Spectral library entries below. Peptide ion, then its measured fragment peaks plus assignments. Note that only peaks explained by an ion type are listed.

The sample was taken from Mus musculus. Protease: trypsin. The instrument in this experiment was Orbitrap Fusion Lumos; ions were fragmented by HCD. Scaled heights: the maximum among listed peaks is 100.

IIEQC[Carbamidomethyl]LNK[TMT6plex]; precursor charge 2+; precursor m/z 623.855
133.043 = 10 "imm. C(cam)"
199.181 = 62 "a2"
215.139 = 4 "int IE-CO"
227.176 = 31 "b2"
230.170 = 40 "cleaved tag"
240.098 = 17 "int EQ-H2O"
243.134 = 7 "int IE"
246.127 = 10 "int C[Carbamidomethyl]L-CO"
258.109 = 9 "int EQ"
274.122 = 4 "int C[Carbamidomethyl]L"
289.097 = 4 "int QC[Carbamidomethyl]"
356.219 = 6 "b3"
371.193 = 4 "int IEQ"
376.276 = 44 "y1"
400.129 = 13 "int EQC[Carbamidomethyl]-H2O"
418.139 = 5 "int EQC[Carbamidomethyl]"
472.309 = 2 "y2-H2O"
473.293 = 15 "y2-NH3"
484.277 = 2 "b4"
490.319 = 100 "y2"
531.224 = 2 "int IEQC[Carbamidomethyl]"
586.377 = 6 "y3-NH3"
603.403 = 67 "y3"
745.421 = 2 "y4-H2O"
746.408 = 8 "y4-NH3"
763.433 = 77 "y4"
874.466 = 20 "y5-NH3"
891.492 = 24 "y5"
1002.524 = 11 "y6-H2O"
1003.509 = 5 "y6-NH3"
1020.535 = 37 "y6"
1133.619 = 2 "y7"
Probability: 0.99